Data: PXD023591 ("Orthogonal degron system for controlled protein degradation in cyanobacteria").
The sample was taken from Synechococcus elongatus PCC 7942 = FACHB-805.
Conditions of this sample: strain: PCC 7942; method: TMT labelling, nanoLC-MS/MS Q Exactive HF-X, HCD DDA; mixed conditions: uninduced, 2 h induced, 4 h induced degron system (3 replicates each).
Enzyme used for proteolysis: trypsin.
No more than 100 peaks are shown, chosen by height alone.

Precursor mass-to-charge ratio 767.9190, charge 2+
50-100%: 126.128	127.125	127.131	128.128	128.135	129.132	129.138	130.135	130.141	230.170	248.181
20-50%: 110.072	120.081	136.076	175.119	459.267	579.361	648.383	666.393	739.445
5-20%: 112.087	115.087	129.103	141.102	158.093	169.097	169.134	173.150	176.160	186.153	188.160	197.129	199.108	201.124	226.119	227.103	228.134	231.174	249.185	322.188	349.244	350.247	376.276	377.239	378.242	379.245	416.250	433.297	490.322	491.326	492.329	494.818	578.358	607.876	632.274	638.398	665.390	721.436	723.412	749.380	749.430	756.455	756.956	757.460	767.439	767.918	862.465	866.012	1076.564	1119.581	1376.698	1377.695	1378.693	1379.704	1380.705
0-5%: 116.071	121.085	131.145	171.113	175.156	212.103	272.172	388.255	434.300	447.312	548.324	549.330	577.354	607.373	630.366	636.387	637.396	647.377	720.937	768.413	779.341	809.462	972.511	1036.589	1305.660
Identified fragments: [(175.119, "y1+ +R"), (459.267, "y4+ +NVA"), (972.511, "y9+"), (1119.581, "y10+ +F"), (416.250, "b1+ +(+229.16)-W"), (749.380, "b4+ +FGE"), (862.465, "b5+ +L"), (1076.564, "b7+ +VD"), (158.093, "y1-NH3+"), (388.255, "a1+"), (767.918, "p++"), (112.087, "R-NH3 immonium"), (120.081, "F immonium"), (230.170, "whole tag"), (126.128, "reporter"), (127.125, "reporter"), (127.131, "reporter"), (128.128, "reporter"), (128.135, "reporter"), (129.132, "reporter"), (129.138, "reporter"), (130.135, "reporter"), (130.141, "reporter"), (131.145, "reporter"), (121.085, "F immonium isotope"), (231.174, "whole tag isotope"), (768.413, "p++ isotope")]
Match: (+229.16)-WFGELVDNVAR (confidence 99%)
Mods: a TMT 6/10/11-plex tag on the N-terminus; Chemical formula: C68[13C]4H108N17[15N]O19; Theoretical neutral mass: 1533.8143 Da; Intensity explained: 57%; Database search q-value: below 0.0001; Protein match: DUF2971 domain-containing protein (Synpcc7942_0761, Q31Q76); Position in protein: 213-223; Organism: Synechococcus elongatus; Observed mass: 1533.823 Da; Order not fixed by the main ion series: G3-E4, V6-D7, N8-A10